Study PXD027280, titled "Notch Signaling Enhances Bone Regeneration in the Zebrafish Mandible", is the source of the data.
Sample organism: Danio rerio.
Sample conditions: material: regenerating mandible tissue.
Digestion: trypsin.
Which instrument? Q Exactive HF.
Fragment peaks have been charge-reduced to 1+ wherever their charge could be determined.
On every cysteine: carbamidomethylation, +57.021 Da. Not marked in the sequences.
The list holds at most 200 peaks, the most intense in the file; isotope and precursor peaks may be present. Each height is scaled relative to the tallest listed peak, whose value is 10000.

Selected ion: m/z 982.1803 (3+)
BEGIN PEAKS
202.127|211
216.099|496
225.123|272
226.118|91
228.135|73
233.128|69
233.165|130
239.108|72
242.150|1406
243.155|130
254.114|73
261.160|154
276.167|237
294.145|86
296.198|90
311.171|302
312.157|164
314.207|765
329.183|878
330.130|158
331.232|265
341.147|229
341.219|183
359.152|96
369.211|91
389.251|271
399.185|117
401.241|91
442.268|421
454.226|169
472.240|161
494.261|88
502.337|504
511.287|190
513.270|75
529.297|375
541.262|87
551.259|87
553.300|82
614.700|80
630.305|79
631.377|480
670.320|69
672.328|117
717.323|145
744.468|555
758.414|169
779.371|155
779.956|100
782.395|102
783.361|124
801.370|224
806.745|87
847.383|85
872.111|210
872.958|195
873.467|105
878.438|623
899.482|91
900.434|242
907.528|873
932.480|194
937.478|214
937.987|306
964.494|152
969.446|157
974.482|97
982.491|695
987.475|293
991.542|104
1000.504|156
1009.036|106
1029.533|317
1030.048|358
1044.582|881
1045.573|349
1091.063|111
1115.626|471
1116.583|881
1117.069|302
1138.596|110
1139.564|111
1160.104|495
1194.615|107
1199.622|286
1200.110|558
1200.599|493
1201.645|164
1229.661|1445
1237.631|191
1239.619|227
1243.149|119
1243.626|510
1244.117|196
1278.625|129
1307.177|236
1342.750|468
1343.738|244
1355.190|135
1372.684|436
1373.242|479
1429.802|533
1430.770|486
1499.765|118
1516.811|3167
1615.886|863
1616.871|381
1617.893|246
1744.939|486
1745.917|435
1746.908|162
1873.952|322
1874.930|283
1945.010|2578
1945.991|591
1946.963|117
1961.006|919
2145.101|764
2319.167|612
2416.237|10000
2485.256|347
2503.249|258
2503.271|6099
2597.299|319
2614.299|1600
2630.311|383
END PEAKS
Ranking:
1. TVLQSPSSSIAEEVSSLNAHYLELLTR | 0.99
Modified residues: none
Calculated mass: 2943.5189 Da
Explained intensity: 74%
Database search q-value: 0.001
Protein: Desmoplakin-B (dspb, A0A8M9PQ61)
Position in protein: 465-491
Labelled peaks: 216.099: int(QS); 228.135: int(LN); 242.150: int(LQ); 243.155: int(LQ) isotope; 276.167: y2; 296.198: b3-H2O; 311.171: int(LQS-H2O); 314.207: b3; 329.183: int(LQS); 330.130: int(AEE); 341.219: int(VLQ); 389.251: y3; 442.268: b4; 472.240: int(PSSSI); 502.337: y4; 511.287: b5-H2O; 529.297: b5; 631.377: y5; 744.468: y6; 782.395: b8-H2O; 872.958: y15++; 873.467: y15++ isotope; 907.528: y7; 937.478: y16++; 937.987: y16++ isotope; 964.494: y17-NH3++; 1029.533: y18++; 1044.582: y8; 1115.626: y9; 1116.583: y20++; 1160.104: y21++; 1199.622: y22-H2O++; 1200.110: y22-NH3++; 1229.661: y10; 1243.149: y23-H2O++; 1243.626: y23-NH3++; 1278.625: b24++; 1307.177: y24-H2O++; 1342.750: y11; 1372.684: y25++; 1429.802: y12; 1499.765: y13-NH3; 1516.811: y13; 1615.886: y14; 1744.939: y15; 1873.952: y16; 1945.010: y17; 2145.101: y19; 2319.167: y21; 2416.237: y22; 2485.256: y23-H2O; 2503.271: y23; 2614.299: y24-NH3